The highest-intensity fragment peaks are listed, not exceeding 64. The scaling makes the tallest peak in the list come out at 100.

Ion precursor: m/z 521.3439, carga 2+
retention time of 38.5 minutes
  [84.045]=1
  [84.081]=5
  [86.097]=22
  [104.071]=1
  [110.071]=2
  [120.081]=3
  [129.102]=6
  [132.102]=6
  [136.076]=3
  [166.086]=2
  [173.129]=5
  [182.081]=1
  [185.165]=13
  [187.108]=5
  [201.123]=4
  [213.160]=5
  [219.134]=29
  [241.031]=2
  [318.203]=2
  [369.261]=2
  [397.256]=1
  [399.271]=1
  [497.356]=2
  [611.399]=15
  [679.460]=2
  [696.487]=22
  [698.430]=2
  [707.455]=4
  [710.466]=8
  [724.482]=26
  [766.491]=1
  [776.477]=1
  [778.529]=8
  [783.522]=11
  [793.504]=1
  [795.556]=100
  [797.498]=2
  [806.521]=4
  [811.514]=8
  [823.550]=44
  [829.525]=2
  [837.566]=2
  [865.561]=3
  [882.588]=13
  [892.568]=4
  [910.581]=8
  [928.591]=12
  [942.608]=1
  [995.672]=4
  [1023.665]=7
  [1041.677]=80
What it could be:
1. VIRKNIVSL (99%)
Chemical formula: C47H88N14O12 | Calculated mass: 1040.6706 Da | Mass error: +2.5 ppm | Backbone bonds with an ion: 8 of 8 | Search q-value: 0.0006 | From protein: Stalled ribosome sensor GCN1 (GCN1, Q92616) | Position in protein: 2422-2430 | Taxon: Homo sapiens | Residues the ladder does not order: none
Annotated peaks:
ion	m/z
imm(K-NH3)	84.081
imm(L/I)	86.097
y1	132.102
a2	185.165
y2-H2O	201.123
b2	213.160
y2	219.134
y3	318.203
b3	369.261
b4	497.356
b5	611.399
a6	696.487
b6-NH3	707.455
b6	724.482
a7	795.556
b7-NH3	806.521
y7-H2O	811.514
b7	823.550
y7	829.525
a8	882.588
b8-H2O	892.568
b8	910.581
y8	942.608
precursor	1041.677

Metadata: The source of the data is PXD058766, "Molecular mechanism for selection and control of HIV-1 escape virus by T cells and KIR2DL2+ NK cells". The study covers Homo sapiens and Human immunodeficiency virus 1. Sample details: strain: CD4.221-C*12:02; material: B lymphoblastoid cells; treatment: HIV-1 NL4-3 PolV472A infection; genotype: virus Pol V472A mutant; time: 3 days post infection; extract: HLA class I peptides (W6/32 immunoprecipitation); fraction: odd fraction pool. Take into account that no protease digestion was applied to these peptides. Acquired on Q Exactive HF.